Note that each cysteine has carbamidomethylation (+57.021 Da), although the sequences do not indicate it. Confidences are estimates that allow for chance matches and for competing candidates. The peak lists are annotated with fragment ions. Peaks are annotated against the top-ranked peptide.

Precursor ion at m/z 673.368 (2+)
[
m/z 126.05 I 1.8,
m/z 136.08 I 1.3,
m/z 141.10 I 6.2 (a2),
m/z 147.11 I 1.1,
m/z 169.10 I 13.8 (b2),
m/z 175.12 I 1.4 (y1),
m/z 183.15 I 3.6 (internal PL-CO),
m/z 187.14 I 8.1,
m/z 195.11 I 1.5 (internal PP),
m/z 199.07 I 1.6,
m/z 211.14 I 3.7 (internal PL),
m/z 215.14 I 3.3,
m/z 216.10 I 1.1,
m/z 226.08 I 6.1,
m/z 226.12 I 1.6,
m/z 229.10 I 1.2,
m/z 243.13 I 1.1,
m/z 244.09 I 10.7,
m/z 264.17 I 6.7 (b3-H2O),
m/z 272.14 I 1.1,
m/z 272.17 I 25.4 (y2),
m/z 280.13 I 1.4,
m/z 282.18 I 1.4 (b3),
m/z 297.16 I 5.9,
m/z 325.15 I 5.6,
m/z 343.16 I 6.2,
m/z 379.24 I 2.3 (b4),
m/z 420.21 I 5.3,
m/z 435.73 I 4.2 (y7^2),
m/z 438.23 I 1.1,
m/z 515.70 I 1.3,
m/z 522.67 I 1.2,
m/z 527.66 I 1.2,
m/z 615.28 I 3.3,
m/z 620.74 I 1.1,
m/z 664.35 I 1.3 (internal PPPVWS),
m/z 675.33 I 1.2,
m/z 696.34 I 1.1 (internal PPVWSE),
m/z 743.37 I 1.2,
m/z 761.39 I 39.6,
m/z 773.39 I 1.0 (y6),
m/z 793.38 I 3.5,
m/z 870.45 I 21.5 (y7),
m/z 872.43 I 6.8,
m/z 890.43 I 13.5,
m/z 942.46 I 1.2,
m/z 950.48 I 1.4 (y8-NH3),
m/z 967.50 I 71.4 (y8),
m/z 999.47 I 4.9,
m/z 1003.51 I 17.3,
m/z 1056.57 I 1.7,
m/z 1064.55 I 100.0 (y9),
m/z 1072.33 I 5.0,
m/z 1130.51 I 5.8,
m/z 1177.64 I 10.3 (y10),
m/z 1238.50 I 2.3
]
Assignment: APLPPPVWSEPR (prob. 0.99)
PTMs: none | Molecular formula: C64H96N16O16 | Theoretical neutral mass: 1344.7190 Da | Bonds covered: 7 of 11 | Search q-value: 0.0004 | From protein: Carboxylic ester hydrolase (LOC113492800, A0A7E5VDA2) | Protein positions: 61-72 | Neutral mass: 1344.721 Da | Stretches of unproven order: A1-P2, V7-E10

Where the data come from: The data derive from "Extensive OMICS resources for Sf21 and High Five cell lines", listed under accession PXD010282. Organisms in this study: Spodoptera frugiperda and Trichoplusia ni. Sample conditions: strain: High Five; material: cells; extract: tryptic peptides, high pH reversed-phase prefractionated; method: MaxQuant Andromeda peak list, HCD FTMS. Protein digestion was performed with trypsin. Fragment peaks have been charge-reduced to 1+ wherever their charge could be determined.